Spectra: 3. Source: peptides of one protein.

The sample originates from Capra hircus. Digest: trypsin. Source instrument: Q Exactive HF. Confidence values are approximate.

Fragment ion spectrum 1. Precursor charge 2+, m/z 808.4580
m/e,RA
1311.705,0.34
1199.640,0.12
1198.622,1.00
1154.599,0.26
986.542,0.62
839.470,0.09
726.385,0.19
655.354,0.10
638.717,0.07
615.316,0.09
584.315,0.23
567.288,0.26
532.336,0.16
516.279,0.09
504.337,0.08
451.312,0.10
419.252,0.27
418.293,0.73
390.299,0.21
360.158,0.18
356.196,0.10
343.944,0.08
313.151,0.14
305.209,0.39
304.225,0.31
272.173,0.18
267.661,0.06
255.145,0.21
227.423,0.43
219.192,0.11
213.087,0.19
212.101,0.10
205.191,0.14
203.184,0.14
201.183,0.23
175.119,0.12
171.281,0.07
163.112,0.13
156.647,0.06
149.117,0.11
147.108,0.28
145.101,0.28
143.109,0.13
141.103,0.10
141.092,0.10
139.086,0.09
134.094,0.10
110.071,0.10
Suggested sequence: (+304.21)-LPDFLAAPNTPR
Match confidence: 0.99
What each peak is:
mz,ion
1198.622,y(11)
418.293,b(1)
986.542,y(9)
567.288,y(5)-NH3
584.315,y(5)
255.145,y(2)-NH3
390.299,a(1)
726.385,y(7)
213.087,internal-PD
360.158,internal-PDF
272.173,y(2)
313.151,internal-PNT
175.119,y(1)
356.196,y(3)-NH3
655.354,y(6)
212.101,internal-PN
839.470,y(8)
615.316,internal-PDFLAA

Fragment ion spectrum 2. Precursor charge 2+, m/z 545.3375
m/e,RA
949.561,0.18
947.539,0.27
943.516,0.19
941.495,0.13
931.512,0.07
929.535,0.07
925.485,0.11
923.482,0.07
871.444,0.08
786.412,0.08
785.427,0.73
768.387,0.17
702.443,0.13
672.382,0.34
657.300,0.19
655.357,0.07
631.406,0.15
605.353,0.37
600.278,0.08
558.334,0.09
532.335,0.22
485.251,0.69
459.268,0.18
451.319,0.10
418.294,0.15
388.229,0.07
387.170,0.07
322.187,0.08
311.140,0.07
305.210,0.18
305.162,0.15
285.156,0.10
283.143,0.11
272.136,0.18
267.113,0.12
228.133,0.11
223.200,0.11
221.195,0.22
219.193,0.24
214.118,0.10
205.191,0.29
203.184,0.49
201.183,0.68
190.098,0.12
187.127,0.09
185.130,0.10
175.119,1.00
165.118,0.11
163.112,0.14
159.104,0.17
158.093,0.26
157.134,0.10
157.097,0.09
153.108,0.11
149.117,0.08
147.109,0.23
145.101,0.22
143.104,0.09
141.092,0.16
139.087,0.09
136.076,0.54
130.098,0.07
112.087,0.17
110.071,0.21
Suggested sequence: (+304.21)-INVAVNR
Match confidence: 0.98
What each peak is:
mz,ion
175.119,y(1)
672.382,y(6)
158.093,y(1)-NH3
532.335,b(2)
459.268,y(4)
272.136,y(2)-NH3
305.210,whole tag
112.087,immonium R-NH3
418.294,b(1)
631.406,b(3)
702.443,b(4)
285.156,internal-NVA
558.334,y(5)
655.357,y(6)-NH3
388.229,y(3)

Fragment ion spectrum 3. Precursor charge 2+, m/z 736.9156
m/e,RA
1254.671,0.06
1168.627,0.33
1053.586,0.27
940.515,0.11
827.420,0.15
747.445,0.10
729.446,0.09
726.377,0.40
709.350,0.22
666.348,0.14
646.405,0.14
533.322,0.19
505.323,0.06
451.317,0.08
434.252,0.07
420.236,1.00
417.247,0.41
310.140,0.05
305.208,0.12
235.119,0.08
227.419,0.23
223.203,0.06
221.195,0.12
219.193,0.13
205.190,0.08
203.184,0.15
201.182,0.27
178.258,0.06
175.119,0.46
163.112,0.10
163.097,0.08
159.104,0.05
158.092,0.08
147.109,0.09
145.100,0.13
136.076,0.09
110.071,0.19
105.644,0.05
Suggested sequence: (+304.21)-DILTPPDLER
Match confidence: 0.99
What each peak is:
mz,ion
420.236,b(1)
175.119,y(1)
417.247,y(3)
726.377,y(6)
1053.586,y(9)
709.350,y(6)-NH3
533.322,b(2)
827.420,y(7)
646.405,b(3)
940.515,y(8)
747.445,b(4)
729.446,b(4)-H2O
158.092,y(1)-NH3
505.323,a(2)
310.140,internal-PPD

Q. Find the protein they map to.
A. Pyridine nucleotide-disulfide oxidoreductase domain-containing protein 2 (PYROXD2, A0A8C2SAQ1).

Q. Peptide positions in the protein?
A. INVAVNR (377-383), LPDFLAAPNTPR (384-395), DILTPPDLER (502-511).

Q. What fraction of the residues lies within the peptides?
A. covered=29; length=589 residues; coverage=5%